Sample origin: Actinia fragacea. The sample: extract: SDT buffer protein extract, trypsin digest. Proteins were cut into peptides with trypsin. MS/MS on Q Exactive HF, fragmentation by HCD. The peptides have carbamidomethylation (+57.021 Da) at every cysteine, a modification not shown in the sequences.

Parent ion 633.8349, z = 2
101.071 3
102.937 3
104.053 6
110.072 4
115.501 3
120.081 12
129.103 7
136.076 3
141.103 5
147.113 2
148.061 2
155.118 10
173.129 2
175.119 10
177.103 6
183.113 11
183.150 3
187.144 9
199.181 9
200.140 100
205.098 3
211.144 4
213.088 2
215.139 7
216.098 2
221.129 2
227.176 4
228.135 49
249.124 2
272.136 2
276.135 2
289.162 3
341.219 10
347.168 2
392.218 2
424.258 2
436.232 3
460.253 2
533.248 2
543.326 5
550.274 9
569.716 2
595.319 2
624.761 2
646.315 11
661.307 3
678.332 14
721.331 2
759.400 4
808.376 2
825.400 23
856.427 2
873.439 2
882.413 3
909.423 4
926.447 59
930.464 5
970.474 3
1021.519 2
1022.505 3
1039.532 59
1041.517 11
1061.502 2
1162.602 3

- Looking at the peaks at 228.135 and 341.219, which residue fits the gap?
  Between the peaks lies a gap of 113.084, matching leucine or isoleucine (L/I), for which the residue mass is 113.084.

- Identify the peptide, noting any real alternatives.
  NIITFQNFNR
Est. probability: 99%

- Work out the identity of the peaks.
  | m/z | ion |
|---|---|
| 175.119 | y1 |
| 289.162 | y2 |
| 436.232 | y3 |
| 550.274 | y4 |
| 678.332 | y5 |
| 825.400 | y6 |
| 926.447 | y7 |
| 1039.532 | y8 |
| 228.135 | b2 |
| 341.219 | b3 |
| 272.136 | y2-17 |
| 533.248 | y4-17 |
| 661.307 | y5-17 |
| 808.376 | y6-17 |
| 909.423 | y7-17 |
| 1021.519 | y8-18 |
| 1022.505 | y8-17 |
| 424.258 | b4-18 |
| 200.140 | a2 |
| 187.144 | IT-28 internal |
| 215.139 | IT internal |
| 221.129 | TF-28 internal |
| 249.124 | TF internal |
| 276.135 | FQ internal |
| 101.071 | immonium Q |
| 120.081 | immonium F |
Looks chimeric with: LIANNFSLGYR (2+), giving b2 227.176, y5 595.319, y7 856.427, y8 970.474, y9 1041.517